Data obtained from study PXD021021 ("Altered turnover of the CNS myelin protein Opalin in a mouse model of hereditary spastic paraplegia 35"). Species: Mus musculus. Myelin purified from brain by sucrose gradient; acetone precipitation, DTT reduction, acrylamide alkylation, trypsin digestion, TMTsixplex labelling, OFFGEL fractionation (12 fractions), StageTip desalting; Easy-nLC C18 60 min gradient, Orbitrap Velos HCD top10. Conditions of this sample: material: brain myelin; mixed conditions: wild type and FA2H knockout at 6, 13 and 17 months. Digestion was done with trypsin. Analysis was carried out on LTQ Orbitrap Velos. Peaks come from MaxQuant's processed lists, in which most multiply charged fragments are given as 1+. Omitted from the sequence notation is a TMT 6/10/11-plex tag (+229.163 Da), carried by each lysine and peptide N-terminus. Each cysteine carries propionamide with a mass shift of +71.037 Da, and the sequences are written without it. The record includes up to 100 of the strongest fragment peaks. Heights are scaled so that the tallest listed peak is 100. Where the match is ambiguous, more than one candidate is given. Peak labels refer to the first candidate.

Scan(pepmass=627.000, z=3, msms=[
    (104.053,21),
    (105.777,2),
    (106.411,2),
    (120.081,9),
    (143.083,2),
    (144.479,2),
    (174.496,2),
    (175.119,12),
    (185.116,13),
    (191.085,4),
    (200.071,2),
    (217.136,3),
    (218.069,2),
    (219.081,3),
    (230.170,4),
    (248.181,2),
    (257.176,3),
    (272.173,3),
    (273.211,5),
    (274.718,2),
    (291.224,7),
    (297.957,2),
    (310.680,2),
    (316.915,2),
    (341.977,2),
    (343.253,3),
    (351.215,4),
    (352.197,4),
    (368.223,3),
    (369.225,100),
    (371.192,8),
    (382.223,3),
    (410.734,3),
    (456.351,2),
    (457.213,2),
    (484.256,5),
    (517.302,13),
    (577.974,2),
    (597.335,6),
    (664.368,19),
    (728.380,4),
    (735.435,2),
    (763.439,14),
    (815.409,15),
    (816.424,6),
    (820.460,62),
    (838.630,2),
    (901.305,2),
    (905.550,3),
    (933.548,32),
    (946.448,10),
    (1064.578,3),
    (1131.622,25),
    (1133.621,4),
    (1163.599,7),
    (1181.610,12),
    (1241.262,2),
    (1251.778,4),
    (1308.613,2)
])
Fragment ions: 175.12 (y1), 272.17 (y2), 369.23 (y3), 185.12 (y3++), 484.26 (y4), 597.34 (y5), 728.38 (y6), 815.41 (y7), 946.45 (y8), 343.25 (b1), 517.30 (b2), 664.37 (b3), 763.44 (b4), 820.46 (b5), 933.55 (b6), 1064.58 (b7), 351.22 (y3-H2O), 352.20 (y3-NH3), 1133.62 (b8-H2O), 905.55 (a6), 191.09 (MS-CO internal), 219.08 (MS internal), 457.21 (MIDP internal), 104.05 (imm. M), 120.08 (imm. F), 230.17 (tag ion)
ID: LCFVGLMSMIDPPR 99%